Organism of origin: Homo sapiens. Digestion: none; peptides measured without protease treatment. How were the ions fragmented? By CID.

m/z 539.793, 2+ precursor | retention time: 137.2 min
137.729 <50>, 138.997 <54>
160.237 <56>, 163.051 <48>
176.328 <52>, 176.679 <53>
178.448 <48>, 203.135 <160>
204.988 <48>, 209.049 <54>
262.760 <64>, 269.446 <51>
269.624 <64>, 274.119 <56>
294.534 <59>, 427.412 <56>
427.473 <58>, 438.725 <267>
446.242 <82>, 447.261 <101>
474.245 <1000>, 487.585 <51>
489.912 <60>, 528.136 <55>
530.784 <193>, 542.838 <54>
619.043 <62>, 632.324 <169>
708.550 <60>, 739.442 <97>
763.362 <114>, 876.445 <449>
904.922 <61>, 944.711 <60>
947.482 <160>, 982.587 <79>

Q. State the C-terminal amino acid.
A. Leucine or isoleucine (L/I)

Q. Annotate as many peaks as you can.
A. y4 at 447.261, b4 at 446.242, b5 +W at 632.324, b6 +M at 763.362, b7 +I at 876.445, b7^2+ at 438.725, b8 +A at 947.482, b8^2+ at 474.245, p-H2O^2+ at 530.784

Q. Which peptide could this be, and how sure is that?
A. {"KM(ox)VAWMIAL": "98%"}

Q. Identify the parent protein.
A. NADPH oxidase 2 (CYBB, P04839), residues 102 to 110.

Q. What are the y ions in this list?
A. y4.